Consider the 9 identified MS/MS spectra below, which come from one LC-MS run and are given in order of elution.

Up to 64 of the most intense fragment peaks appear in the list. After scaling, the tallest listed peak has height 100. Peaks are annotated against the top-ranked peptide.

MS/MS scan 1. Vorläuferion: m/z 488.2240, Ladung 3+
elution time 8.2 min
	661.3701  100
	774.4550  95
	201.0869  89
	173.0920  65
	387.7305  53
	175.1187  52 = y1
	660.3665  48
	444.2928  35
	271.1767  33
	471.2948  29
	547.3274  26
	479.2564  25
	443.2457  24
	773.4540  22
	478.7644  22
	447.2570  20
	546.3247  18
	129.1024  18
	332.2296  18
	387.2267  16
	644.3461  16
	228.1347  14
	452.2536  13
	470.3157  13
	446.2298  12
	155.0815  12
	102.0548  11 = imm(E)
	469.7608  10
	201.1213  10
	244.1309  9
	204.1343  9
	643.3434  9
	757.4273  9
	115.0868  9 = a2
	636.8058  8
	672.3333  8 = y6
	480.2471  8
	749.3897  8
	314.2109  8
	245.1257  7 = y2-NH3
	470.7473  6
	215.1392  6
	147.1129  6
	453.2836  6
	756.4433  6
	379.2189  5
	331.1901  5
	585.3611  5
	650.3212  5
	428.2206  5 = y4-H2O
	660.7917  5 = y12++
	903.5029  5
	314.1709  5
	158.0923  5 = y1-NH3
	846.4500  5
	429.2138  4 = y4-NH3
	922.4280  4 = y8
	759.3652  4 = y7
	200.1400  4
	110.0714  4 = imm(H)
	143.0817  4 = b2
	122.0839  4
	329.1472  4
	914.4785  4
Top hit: AASSSHYSPEPSSR
P(correct): 0.90
Other possibilities: none
Theoretical neutral mass: 1461.6484 Da
Bonds covered: 5 of 13
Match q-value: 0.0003

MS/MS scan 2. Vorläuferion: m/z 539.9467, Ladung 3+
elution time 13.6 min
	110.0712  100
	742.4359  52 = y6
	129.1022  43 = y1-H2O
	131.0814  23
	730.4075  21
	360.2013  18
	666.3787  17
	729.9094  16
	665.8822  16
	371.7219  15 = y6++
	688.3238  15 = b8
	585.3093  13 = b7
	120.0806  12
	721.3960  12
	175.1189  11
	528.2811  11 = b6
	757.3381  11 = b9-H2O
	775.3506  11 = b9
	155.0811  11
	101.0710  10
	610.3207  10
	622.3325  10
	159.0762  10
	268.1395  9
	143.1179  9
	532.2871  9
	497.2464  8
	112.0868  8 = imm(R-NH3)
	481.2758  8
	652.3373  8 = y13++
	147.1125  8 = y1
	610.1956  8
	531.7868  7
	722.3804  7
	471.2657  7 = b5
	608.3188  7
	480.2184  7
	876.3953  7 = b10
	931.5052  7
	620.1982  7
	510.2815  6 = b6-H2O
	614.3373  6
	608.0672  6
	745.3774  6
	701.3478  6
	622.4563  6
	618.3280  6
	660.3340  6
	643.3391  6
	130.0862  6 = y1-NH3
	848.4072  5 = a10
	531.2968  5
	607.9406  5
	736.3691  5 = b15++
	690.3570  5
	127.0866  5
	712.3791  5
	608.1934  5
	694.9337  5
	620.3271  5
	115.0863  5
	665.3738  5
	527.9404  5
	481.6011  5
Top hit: RTGGVGGCSTPGRVWK
P(correct): 0.99
Other possibilities: none
Theoretical neutral mass: 1616.8205 Da
Bonds covered: 8 of 15
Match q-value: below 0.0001

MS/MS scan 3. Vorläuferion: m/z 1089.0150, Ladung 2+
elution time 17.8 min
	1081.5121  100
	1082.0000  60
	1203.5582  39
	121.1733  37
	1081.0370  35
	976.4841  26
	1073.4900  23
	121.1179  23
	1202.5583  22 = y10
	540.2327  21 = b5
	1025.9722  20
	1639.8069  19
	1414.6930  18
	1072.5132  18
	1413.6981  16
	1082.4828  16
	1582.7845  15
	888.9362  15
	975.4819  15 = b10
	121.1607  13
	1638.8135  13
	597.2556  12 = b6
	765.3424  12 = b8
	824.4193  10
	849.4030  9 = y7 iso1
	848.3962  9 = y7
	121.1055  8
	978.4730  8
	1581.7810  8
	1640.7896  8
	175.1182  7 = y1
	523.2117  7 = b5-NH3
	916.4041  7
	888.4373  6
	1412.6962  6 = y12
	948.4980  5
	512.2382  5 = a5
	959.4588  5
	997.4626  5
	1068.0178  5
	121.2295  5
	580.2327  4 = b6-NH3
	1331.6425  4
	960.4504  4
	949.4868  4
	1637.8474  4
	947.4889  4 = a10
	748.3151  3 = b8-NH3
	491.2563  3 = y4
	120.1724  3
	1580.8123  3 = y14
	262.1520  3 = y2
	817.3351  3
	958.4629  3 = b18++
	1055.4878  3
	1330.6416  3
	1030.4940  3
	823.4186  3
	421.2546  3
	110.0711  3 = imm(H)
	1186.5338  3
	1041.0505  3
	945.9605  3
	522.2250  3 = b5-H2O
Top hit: KGCNHGPAPIPQEGNWTQSR
P(correct): 0.90
Other possibilities: none
Theoretical neutral mass: 2176.0232 Da
Bonds covered: 8 of 19
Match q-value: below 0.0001

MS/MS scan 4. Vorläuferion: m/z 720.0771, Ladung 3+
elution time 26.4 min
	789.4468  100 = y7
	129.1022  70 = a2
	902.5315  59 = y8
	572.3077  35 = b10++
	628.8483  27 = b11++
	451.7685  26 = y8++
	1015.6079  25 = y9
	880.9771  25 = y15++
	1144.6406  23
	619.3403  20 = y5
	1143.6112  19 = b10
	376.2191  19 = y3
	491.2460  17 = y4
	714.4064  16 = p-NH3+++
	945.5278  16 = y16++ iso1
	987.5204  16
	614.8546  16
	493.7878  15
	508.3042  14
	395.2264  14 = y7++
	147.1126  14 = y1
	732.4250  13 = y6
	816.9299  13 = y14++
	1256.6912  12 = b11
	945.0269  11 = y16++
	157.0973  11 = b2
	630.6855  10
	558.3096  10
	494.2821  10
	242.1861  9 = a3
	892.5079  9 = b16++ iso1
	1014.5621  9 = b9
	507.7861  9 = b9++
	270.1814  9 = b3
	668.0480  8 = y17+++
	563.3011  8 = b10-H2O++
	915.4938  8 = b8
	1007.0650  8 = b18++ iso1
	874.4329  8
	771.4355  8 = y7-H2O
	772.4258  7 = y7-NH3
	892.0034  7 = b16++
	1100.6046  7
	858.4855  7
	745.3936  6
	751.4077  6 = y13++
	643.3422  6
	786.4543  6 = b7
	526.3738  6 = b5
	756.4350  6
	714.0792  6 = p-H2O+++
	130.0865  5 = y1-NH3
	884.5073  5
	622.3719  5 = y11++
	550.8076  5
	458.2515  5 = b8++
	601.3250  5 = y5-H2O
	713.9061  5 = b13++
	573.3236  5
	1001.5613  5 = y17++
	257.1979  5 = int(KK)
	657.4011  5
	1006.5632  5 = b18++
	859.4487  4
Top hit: GVIKKMEEVEIIGIKDTQK
P(correct): 0.99
Other possibilities: none
Theoretical neutral mass: 2157.2079 Da
Bonds covered: 16 of 18
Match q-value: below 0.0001

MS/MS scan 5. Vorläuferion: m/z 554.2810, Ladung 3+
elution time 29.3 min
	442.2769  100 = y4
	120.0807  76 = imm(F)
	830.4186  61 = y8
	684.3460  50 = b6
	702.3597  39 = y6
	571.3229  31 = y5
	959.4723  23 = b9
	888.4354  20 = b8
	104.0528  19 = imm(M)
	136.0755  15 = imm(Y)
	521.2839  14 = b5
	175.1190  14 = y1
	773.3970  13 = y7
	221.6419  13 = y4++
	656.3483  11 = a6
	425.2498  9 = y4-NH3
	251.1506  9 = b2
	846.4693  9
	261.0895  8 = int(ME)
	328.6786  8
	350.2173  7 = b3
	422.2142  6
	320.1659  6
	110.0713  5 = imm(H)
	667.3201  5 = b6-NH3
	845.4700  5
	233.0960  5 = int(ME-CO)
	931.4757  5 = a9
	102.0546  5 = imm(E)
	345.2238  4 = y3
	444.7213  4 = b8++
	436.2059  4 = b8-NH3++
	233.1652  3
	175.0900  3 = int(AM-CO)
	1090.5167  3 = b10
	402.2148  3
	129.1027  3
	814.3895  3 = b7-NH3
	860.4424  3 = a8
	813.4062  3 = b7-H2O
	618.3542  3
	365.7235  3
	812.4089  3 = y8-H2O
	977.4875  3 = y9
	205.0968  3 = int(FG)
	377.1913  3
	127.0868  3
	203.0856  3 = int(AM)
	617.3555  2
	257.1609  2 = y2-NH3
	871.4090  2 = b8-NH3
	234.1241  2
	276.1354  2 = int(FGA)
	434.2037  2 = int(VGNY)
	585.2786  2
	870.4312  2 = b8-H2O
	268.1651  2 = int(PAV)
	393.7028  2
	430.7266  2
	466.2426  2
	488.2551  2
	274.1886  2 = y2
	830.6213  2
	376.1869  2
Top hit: LHVGNYFGAMEPAVR
P(correct): 0.99
Other possibilities: none
Theoretical neutral mass: 1659.8191 Da
Bonds covered: 12 of 14
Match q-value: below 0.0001

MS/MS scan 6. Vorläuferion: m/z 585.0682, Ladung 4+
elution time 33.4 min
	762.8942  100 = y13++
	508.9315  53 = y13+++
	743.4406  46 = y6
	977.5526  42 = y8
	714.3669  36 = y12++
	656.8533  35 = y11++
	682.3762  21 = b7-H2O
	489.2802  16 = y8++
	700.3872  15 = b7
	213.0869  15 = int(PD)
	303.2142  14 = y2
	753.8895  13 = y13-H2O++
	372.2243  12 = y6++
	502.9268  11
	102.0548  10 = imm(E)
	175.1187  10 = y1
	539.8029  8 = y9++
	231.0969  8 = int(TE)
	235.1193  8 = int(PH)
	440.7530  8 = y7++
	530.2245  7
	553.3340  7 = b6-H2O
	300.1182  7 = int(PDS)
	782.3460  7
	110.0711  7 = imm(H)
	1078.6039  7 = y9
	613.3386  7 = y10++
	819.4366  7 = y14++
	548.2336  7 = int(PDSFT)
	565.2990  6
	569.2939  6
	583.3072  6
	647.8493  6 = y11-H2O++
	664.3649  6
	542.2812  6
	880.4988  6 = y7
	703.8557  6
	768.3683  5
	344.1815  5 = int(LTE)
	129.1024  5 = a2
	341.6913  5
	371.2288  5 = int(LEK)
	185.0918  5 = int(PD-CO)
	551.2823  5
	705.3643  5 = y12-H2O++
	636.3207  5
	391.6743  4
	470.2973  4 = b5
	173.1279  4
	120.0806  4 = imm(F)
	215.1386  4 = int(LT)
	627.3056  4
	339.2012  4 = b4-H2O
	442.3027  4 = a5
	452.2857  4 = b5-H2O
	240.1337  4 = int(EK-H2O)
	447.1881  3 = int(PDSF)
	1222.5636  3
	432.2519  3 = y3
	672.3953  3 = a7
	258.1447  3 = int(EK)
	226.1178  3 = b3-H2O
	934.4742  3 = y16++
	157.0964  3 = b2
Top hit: VGSILTELPDSFTPHPTLEKR
P(correct): 0.99
Other possibilities: none
Theoretical neutral mass: 2336.2376 Da
Bonds covered: 14 of 20
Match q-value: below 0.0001

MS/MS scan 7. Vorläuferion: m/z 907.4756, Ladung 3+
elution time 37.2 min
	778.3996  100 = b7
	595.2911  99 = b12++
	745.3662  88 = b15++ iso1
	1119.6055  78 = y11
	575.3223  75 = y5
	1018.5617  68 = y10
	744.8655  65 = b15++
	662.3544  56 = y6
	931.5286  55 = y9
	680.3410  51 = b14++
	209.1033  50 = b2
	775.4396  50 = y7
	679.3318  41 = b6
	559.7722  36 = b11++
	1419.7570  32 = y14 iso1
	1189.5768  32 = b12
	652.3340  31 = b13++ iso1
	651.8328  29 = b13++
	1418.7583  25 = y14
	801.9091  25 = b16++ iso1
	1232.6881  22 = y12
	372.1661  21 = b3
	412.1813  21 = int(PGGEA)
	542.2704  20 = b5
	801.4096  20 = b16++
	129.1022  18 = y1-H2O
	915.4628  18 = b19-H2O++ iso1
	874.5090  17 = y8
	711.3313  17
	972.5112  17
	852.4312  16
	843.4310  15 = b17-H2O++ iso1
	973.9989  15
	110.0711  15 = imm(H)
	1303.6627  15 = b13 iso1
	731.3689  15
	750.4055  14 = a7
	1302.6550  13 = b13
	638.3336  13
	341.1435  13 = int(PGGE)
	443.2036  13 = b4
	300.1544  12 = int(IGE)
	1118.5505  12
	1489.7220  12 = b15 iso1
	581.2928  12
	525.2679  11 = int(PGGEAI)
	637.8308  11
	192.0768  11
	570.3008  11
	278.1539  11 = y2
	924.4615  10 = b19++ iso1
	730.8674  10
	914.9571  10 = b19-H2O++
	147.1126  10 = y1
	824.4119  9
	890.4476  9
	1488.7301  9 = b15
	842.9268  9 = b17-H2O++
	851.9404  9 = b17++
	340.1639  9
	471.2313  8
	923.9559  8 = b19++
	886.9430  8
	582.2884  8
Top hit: AHYAVHVPGGEAIGELTSGVLSPSLMK
P(correct): 0.99
Other possibilities: none
Theoretical neutral mass: 2719.4003 Da
Bonds covered: 20 of 26
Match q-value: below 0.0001

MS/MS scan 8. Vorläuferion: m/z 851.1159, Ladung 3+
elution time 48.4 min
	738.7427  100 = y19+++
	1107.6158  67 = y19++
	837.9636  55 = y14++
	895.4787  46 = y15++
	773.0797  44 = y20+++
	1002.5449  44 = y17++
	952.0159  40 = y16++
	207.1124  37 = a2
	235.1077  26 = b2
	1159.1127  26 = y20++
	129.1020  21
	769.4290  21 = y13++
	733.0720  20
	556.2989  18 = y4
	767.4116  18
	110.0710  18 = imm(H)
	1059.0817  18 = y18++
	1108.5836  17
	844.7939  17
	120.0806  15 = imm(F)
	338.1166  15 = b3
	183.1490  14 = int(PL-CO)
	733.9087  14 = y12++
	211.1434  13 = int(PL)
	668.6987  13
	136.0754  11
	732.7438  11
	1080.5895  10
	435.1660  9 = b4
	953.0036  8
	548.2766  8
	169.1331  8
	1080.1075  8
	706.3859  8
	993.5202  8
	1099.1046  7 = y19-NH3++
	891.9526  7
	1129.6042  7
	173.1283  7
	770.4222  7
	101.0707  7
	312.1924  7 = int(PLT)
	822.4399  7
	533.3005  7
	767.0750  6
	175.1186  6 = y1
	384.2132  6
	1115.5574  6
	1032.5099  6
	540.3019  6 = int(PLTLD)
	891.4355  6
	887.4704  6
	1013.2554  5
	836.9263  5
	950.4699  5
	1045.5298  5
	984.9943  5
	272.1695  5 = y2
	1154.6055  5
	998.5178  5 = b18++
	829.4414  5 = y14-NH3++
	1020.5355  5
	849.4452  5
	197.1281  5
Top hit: SFCPLTLDHALVNSIIRDFHPR
P(correct): 0.99
Other possibilities: none
Theoretical neutral mass: 2550.3165 Da
Bonds covered: 12 of 21
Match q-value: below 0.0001

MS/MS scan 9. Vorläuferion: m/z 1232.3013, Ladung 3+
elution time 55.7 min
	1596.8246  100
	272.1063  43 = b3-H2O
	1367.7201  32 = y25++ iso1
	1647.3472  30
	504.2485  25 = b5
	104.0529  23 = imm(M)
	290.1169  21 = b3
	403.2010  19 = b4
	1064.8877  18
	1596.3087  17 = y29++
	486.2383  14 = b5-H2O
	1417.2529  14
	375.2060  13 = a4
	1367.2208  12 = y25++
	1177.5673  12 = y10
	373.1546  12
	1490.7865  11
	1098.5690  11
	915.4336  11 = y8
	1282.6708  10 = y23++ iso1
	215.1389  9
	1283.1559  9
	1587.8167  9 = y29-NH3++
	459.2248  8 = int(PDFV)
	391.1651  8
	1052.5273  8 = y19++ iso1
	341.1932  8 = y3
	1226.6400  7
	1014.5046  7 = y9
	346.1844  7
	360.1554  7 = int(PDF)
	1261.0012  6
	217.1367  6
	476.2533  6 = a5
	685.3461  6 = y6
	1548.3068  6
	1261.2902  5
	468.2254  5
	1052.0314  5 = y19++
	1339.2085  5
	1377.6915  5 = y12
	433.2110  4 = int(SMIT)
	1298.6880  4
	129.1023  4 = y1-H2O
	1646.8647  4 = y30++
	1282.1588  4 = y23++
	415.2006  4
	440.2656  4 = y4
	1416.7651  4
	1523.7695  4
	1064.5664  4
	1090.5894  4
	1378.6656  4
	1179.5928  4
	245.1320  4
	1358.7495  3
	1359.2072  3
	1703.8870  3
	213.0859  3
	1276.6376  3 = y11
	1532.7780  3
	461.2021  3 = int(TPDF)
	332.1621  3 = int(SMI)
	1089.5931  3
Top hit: ASMITPDFVGLTFLVHAGKNFATVYVTENMVGHK
P(correct): 0.90
Other possibilities: none
Theoretical neutral mass: 3693.8687 Da
Bonds covered: 14 of 33
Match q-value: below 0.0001

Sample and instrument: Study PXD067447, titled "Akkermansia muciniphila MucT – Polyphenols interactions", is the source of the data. The sample is from Akkermansia muciniphila ATCC BAA-835. The digestion used trypsin. MS instrument: Orbitrap Exploris 480 | fragmentation: HCD.